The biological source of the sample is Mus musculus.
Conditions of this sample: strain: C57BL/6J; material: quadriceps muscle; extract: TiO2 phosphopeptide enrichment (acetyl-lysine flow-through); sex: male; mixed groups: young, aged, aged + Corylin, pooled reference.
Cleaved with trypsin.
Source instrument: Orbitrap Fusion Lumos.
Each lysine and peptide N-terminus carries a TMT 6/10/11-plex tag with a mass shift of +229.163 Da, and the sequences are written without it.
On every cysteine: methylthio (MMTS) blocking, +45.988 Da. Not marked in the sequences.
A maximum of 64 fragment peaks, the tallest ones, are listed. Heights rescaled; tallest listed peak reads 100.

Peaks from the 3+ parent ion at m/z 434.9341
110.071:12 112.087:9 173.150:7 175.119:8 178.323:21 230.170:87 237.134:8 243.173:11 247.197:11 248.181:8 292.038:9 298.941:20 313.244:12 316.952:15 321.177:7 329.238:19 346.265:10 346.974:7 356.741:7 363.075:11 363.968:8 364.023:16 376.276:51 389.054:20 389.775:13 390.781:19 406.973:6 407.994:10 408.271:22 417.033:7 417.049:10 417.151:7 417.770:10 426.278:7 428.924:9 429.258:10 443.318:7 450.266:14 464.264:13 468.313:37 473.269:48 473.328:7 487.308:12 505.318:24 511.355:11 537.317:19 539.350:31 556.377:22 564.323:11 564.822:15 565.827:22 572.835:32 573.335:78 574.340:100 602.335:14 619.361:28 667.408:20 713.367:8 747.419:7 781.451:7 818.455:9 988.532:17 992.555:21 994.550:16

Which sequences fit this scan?
1. VRAQNEK (confidence 99%)

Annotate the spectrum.
376.276 [y1]; 505.318 [y2]; 619.361 [y3]; 747.419 [y4]; 818.455 [y5]; 329.238 [b1]; 243.173 [b2^2+]; 556.377 [b3]; 464.264 [b6^2+]; 487.308 [y2-18]; 602.335 [y3-17]; 468.313 [b2-17]; 539.350 [b3-17]; 667.408 [b4-17]; 781.451 [b5-17]; 429.258 [prec-17^3+]; 112.087 [Imm-R-17]; 230.170 [tag ion]

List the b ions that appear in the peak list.
b1, b2, b3 and b6.